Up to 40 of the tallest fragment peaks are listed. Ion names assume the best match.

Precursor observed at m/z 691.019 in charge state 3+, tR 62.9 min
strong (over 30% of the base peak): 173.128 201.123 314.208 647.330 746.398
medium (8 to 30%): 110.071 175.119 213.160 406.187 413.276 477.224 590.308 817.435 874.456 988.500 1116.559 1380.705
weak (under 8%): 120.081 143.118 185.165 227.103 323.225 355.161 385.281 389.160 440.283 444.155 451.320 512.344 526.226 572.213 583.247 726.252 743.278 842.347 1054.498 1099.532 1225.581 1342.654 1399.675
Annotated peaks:
* 173.128 = a2+
* 175.119 = y1+
* 185.165 = int VL-CO
* 201.123 = b2+
* 213.160 = int VL
* 227.103 = int PE
* 314.208 = b3+
* 355.161 = int PEQ
* 385.281 = a4+
* 389.160 = y3-NH3+
* 406.187 = y3+
* 413.276 = b4+
* 444.155 = int C[Carbamidomethyl]GPE
* 477.224 = y4+
* 512.344 = b5+
* 526.226 = int PEQNG
* 590.308 = y5+
* 647.330 = y6+
* 746.398 = y7+
* 817.435 = y8+
* 874.456 = y9+
* 988.500 = y10+
* 1099.532 = y11-NH3+
* 1116.559 = y11+
* 1342.654 = y13+
* 1399.675 = y14+
Interpretation: TVLVVC[Carbamidomethyl]GPEQNGAVGLAC[Carbamidomethyl]AR
Match confidence: 0.99
Alternatives: none found
Modifications: carbamidomethylation on C6 and carbamidomethylation on C18 | Elemental formula: C86H147N27O28S2 | Calculated mass: 2070.0350 Da | Matched intensity: 84% | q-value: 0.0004 | Taxon: Rattus norvegicus | Observed mass: 2070.035 Da

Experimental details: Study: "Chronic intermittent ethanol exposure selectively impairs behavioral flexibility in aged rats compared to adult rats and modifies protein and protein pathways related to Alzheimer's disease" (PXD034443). Material from Rattus norvegicus was analysed. Experimental condition: material: hippocampus; time: young adult (8 weeks old at start); tmt mix: ethanol gavage and water gavage rats; fraction: 16. Protease: trypsin. MS instrument: Q Exactive HF.